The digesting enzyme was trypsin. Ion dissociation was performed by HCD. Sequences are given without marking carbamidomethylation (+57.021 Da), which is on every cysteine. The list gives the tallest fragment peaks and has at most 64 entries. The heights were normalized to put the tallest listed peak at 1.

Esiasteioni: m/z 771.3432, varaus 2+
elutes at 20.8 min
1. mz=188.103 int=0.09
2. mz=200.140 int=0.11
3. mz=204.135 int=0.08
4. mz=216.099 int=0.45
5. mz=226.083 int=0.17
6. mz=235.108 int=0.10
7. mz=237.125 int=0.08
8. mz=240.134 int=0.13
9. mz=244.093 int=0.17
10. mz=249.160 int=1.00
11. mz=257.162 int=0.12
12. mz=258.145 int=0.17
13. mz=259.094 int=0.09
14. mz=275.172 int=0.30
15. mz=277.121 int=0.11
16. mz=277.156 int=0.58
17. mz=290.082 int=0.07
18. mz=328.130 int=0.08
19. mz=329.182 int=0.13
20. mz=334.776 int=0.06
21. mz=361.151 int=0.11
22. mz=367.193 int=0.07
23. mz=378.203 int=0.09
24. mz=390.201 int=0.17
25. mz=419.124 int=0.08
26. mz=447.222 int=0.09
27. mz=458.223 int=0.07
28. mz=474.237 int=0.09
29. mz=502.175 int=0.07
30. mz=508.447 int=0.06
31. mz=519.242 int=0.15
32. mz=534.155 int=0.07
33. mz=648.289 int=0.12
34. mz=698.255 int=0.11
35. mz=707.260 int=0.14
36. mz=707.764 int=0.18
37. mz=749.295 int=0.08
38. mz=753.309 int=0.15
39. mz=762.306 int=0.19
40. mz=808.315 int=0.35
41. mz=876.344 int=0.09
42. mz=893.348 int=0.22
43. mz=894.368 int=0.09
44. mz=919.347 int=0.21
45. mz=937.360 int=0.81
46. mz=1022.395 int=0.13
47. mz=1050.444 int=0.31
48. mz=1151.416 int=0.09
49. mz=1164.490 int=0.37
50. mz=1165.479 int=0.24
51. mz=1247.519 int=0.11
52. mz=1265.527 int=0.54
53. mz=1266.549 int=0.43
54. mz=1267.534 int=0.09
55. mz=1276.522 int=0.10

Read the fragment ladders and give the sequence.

The precursor at m/z 771.3432 with charge 2+ has a neutral mass of 1540.672 Da.

y fragments, read from the C-terminus, starting with one water and one proton (19.018):
y2 275.172: +256.154 = maybe K + Q; order not shown
y3 390.201: +115.029 = D
y4 519.242: +129.041 = E
y5 648.289: +129.047 = E
y6 808.315: +160.026 = C(+57.02)
y7 937.360: +129.045 = E
y8 1050.444: +113.084 = L/I
y9 1164.490: +114.046 = N
y10 1265.527: +101.037 = T
Mass difference, last y ion to MH+: 276.15 = maybe L/I + Y; order not shown

Series: b; read from: N-terminus; start: a proton (1.007):
b2 277.156: +276.149 = maybe L/I + Y; order not shown
b3 378.203: +101.047 = T
b? 1267.534: +889.331 = residues not identified by this step
Remaining mass between the last b ion and MH+ - H2O: 256.13 = maybe K + Q, or Q + Q; order not shown

These steps get as far as <276.149>TNLECEED<256.154>, leaving the gaps open. L is written for L/I.

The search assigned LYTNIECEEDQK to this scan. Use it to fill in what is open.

276.149 = LY (calculated 276.147)
256.154 = QK (calculated 256.154)
Whole peptide: calculated 1540.672 Da, measured 1540.672.

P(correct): 99%
Interpreted peaks: 249.160 (a2) | 937.360 (y7) | 277.156 (b2) | 1265.527 (y10) | 216.099 (internal TN) | 1164.490 (y9) | 808.315 (y6) | 1050.444 (y8) | 275.172 (y2) | 919.347 (y7-H2O) | 244.093 (internal DQ) | 390.201 (y3) | 258.145 (y2-NH3) | 519.242 (y4) | 329.182 (internal TNI) | 648.289 (y5) | 257.162 (y2-H2O) | 1247.519 (y10-H2O) | 378.203 (b3) | 474.237 (b4-H2O) | 188.103 (internal TN-CO) | 1267.534 (b10) | 259.094 (internal EE) | 419.124 (internal ECE) | 458.223 (internal TNIE) | 290.082 (internal EC) | 534.155 (internal CEED)